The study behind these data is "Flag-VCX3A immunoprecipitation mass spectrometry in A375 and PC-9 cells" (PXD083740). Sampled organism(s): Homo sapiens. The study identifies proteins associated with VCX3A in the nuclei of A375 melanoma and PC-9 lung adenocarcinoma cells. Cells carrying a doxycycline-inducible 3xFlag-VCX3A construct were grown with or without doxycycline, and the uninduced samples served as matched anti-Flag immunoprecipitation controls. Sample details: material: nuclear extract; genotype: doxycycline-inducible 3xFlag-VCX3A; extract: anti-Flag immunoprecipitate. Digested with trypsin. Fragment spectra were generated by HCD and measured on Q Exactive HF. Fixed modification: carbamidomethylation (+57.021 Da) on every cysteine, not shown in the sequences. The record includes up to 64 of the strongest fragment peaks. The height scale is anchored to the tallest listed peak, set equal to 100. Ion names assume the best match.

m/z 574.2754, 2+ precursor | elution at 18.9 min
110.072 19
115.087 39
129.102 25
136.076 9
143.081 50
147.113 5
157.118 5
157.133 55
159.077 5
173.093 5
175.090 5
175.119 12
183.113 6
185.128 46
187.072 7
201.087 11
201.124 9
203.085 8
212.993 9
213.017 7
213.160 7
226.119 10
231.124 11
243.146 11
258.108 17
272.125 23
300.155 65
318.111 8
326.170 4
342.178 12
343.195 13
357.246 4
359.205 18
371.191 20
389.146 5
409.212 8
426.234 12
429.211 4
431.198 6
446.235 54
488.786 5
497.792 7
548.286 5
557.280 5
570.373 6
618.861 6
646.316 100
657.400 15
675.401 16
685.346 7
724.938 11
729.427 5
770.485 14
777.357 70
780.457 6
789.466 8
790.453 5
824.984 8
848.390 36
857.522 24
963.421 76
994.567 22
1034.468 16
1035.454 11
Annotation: 175.119 = y1, 359.205 = y3, 446.235 = y4, 646.316 = y6, 777.357 = y7, 848.390 = y8, 963.421 = y9, 1034.468 = y10, 185.128 = b2, 300.155 = b3, 371.191 = b4, 342.178 = y3-NH3, 429.211 = y4-NH3, 157.133 = a2, 343.195 = a4, 159.077 = internal-AD-CO, 173.093 = internal-AE-CO, 175.090 = internal-AM-CO, 187.072 = internal-AD, 201.087 = internal-AE, 203.085 = internal-AM, 258.108 = internal-ADA, 272.125 = internal-SPS, 318.111 = internal-DAM, 389.146 = internal-ADAM
Interpretation: LADAMAESPSR
Match confidence: confident, 99%
Mass error: +2.0 ppm
Bonds covered: 8 of 10
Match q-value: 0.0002
Protein match: BCAS3 microtubule associated cell migration factor (BCAS3, Q9H6U6)
Protein's organism: Homo sapiens